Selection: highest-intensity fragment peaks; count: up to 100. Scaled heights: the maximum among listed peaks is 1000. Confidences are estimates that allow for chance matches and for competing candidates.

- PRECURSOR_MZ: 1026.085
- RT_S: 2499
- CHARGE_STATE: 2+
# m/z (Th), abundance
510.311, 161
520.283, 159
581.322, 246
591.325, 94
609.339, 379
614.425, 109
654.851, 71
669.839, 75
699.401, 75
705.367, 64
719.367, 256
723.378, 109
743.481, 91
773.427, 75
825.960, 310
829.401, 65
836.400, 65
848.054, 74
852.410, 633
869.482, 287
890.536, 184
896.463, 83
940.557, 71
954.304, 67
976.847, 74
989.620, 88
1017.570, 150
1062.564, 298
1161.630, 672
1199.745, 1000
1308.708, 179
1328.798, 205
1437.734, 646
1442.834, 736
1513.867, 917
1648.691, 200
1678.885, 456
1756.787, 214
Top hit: SLLSHANEPLVFEIQLLK
Estimated probability: 0.99
Modified residues: none
Calculated mass: 2050.1463 Da
Bonds covered: 11 of 17
Residues whose order the peaks leave open: S1-L3, P9-L10, I14-Q15, L16-K18
Fragment annotation:
520.283 → b5-H2O
581.322 → b11 2+
591.325 → b6-H2O
609.339 → b6
614.425 → y5
654.851 → b12 2+
705.367 → b7-H2O
719.367 → b13 2+
723.378 → b7
825.960 → y14 2+
852.410 → b8
869.482 → y15 2+
890.536 → y7
989.620 → y8
1017.570 → parent-NH3 2+
1062.564 → b10
1161.630 → b11
1199.745 → y10
1308.708 → b12
1328.798 → y11
1437.734 → b13
1442.834 → y12
1513.867 → y13
1678.885 → b15

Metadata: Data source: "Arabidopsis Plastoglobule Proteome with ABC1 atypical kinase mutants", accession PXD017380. Derived from Arabidopsis thaliana. Conditions of this sample: strain: Col-0; time: 2.5 weeks growth; medium: soil, 16 hour photoperiod. Cleaved with trypsin. Source instrument: Q Exactive.